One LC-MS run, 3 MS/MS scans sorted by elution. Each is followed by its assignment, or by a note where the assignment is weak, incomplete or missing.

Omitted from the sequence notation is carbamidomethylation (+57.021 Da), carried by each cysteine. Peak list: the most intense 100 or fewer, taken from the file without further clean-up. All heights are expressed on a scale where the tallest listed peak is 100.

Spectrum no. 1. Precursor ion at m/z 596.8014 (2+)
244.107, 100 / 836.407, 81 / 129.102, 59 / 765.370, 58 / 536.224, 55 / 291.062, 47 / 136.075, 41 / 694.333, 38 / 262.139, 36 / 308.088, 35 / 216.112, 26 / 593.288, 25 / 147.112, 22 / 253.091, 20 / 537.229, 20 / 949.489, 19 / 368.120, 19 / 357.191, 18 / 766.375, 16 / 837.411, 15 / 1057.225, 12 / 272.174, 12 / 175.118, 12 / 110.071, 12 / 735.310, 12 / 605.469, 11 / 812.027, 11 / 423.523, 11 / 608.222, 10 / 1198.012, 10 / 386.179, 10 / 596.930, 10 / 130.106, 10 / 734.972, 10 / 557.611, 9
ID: GWIAATTSTER, almost certain, 99%
Chemical formula: C51H81N15O18 | Monoisotopic mass: 1191.5884 Da | Taxon: Mycolicibacterium smegmatis | Order taken from the database: G1-W2, T7-E10
Assignments:
175.118,y1+
593.288,y5+
694.333,y6+
765.370,y7+
836.407,y8+
949.489,y9+
244.107,b2+
357.191,b3+
216.112,a2+
766.375,y7+ iso1
837.411,y8+ iso1

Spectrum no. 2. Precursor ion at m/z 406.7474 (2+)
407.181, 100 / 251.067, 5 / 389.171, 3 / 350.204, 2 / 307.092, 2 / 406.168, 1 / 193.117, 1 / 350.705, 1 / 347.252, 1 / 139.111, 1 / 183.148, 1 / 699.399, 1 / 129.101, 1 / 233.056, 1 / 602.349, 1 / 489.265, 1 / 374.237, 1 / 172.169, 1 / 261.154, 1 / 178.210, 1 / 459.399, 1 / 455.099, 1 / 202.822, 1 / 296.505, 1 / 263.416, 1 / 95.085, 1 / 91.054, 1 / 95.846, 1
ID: IPIDLGGK, almost certain, 99%
Chemical formula: C37H65N9O11 | Monoisotopic mass: 811.4804 Da | Taxon: Mycolicibacterium smegmatis | Order taken from the database: G6-K8
Assignments:
261.154,y3+
374.237,y4+
489.265,y5+
602.349,y6+
699.399,y7+
350.204,y7++
129.101,y1-H2O+
183.148,a2+
350.705,y7++ iso1

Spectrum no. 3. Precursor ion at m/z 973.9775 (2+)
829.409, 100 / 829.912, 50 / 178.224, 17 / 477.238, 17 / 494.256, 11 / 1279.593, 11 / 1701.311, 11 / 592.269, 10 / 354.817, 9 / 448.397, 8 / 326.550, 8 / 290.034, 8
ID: STTPPALDMGSILADTSNR, about even, 60%; alternatively other, about even, 40%
Assignments:
477.238,y4+
592.269,y5+
1279.593,y12+
829.409,y16++
829.912,y16++ iso1

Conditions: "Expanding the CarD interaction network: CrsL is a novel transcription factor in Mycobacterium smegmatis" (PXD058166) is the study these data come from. Species of origin: Mycolicibacterium smegmatis. Sample conditions: material: cells; genotype: CarD-FLAG; treatment: anhydrotetracycline induction; dose: 1 ng/mL anhydrotetracycline; time: stationary phase (24 h); medium: Middlebrook 7H9 with 0.2% glycerol and 0.05% Tween 80; extract: anti-FLAG immunoprecipitation eluate. Protease used: trypsin. The instrument was Orbitrap Fusion Lumos, and the fragmentation method was HCD.